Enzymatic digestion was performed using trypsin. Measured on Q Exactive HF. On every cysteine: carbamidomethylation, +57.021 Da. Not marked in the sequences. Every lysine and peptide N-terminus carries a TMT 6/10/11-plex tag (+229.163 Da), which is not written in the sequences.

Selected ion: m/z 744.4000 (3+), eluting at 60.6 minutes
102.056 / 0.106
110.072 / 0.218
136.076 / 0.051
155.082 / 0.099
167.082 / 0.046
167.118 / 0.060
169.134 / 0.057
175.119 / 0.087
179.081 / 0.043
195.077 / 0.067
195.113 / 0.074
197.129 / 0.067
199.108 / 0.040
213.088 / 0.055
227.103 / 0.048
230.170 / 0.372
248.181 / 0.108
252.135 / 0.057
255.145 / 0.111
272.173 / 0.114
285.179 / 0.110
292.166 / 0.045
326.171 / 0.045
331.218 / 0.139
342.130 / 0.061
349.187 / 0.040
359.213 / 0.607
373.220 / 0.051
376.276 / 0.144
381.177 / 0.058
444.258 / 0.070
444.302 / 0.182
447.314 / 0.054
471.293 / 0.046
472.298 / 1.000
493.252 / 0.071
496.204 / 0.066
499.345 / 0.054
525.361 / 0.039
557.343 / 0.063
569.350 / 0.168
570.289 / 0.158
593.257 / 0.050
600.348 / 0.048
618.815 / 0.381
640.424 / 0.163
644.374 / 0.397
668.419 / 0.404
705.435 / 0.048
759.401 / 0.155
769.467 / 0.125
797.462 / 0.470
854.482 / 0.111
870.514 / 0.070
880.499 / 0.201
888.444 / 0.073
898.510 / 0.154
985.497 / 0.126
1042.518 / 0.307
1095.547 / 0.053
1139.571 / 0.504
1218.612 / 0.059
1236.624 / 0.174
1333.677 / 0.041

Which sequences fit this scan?
ELPVETPPPGPEDSLATPR
Reliability: very high, 99%
Other possibilities: -

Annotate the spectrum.
102.06 = imm. E, 155.08 = int. PG, 167.12 = int. PP-CO, 169.13 = int. PV-CO, 175.12 = y1, 195.11 = int. PP, 197.13 = int. PV, 199.11 = int. TP, 227.10 = int. PE, 230.17 = cleaved tag, 252.14 = int. PPG, 255.15 = y2-NH3, 272.17 = y2, 292.17 = int. PPP, 326.17 = int. PVE, 331.22 = a1, 342.13 = int. PED, 349.19 = int. PPPG, 359.21 = b1, 373.22 = y3, 381.18 = int. PGPE, 444.26 = y4, 444.30 = a2, 472.30 = b2, 493.25 = y9^2+, 496.20 = int. PGPED, 557.34 = y5, 569.35 = b3, 570.29 = y11^2+, 593.26 = int. PPGPED, 618.82 = y12^2+, 640.42 = a4, 644.37 = y6, 668.42 = b4, 759.40 = y7, 769.47 = a5, 797.46 = b5, 870.51 = a6, 880.50 = b6-H2O, 888.44 = y8, 898.51 = b6, 985.50 = y9, 1042.52 = y10, 1139.57 = y11, 1218.61 = y12-H2O, 1236.62 = y12, 1333.68 = y13

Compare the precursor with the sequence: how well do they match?
Computed m/z 744.3967, giving +4.4 ppm error.

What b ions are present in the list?
b1, b2, b3, b4, b5 and b6.

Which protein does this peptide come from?
Protein adenylyltransferase SelO, mitochondrial (Selenoo, Q9DBC0), residues 58 to 76.

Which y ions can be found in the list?
y1, y2, y3, y4, y5, y6, y7, y8, y9, y10, y11, y12 and y13.